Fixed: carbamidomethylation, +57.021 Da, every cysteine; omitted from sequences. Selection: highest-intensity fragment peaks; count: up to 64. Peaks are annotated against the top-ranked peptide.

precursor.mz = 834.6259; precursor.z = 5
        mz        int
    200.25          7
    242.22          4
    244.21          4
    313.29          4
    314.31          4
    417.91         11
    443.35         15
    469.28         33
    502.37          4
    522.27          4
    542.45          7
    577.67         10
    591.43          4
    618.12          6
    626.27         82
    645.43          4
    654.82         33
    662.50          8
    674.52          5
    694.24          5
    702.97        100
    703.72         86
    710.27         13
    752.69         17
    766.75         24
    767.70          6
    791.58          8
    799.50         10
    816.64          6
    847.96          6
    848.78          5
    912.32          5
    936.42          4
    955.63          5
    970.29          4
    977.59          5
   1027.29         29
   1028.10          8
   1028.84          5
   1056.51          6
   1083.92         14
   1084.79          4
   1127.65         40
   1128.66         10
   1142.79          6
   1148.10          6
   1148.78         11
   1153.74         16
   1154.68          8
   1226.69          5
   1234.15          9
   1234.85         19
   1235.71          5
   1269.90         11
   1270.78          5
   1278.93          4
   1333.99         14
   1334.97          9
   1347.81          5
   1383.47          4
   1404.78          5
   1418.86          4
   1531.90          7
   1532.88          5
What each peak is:
  591.43 y5
  799.50 y7
  955.63 y9
  1056.51 y10
  1153.74 y11
  577.67 y11++
  654.82 y13++
  1404.78 y14
  702.97 y14++
  752.69 y15++
  816.64 y16++
  242.22 b2
  313.29 b3
  791.58 b7
  977.59 b9
  1234.85 b11
  618.12 b11++
  1347.81 b12
  674.52 b12++
  1418.86 b13
  710.27 b13++
  1531.90 b14
  766.75 b14++
  1027.29 b18++
  1083.92 b19++
  1148.10 b20++
  1234.15 b22++
  1269.90 b23++
  1333.99 b24++
  1383.47 b25++
  244.21 y2-H2O
  662.50 y6 or b6
  1154.68 y11 M+1
  1235.71 b11 M+1
Shortlist:
1. LQAVHLEGEKEIAIYQDDLEGDAQVPGPPTGVHASEISR 0.99
Formula: C181H286N50O63
Matched intensity: 51%
Bond coverage: 21 of 38
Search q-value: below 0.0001
Protein's organism: Homo sapiens
Residues the ladder does not order: L1-Q2, V4-E7, G8-E9, K10-E11, Y15-D18, G21-D22, G27-P28, G31-V32, H33-A34, S35-R39

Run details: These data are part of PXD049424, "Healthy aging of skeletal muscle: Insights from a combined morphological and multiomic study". Species sampled: Homo sapiens. Sample details: material: skeletal muscle biopsy; clinical group: healthy (no neuromuscular disorder); extract: whole tissue protein lysate, tryptic digest. Proteolysis: trypsin. Acquired on Orbitrap Fusion Lumos with HCD. The fragment scans are low resolution (about ±0.5 m/z).